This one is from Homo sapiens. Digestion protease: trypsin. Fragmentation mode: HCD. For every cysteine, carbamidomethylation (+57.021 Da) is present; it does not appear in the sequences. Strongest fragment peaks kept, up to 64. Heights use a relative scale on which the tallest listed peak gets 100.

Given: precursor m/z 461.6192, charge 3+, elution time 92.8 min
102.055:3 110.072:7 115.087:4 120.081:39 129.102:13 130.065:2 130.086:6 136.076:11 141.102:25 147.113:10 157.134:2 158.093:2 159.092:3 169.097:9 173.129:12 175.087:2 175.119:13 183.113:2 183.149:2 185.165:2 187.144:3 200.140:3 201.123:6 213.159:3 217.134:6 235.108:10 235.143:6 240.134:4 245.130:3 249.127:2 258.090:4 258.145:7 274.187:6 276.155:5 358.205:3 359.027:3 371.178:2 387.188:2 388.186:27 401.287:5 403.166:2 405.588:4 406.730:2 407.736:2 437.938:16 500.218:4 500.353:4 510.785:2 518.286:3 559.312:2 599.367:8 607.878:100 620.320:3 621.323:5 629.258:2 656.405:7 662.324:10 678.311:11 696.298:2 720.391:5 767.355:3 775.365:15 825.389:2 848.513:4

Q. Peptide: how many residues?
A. Number of residues: 13.

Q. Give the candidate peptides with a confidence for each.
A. APPLRGPGHVLLR
How sure: high, 99%

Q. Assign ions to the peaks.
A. 175.119 y1 +R, 401.287 y3 +LL, 500.353 y4 +V, 848.513 y8, 607.878 y11^2+ +PLR, 405.588 y11^3+, 656.405 y12^2+ +P, 437.938 y12^3+, 169.097 b2 +AP, 158.093 y1-17, 599.367 y11-17^2+, 141.102 a2, 110.072 H immonium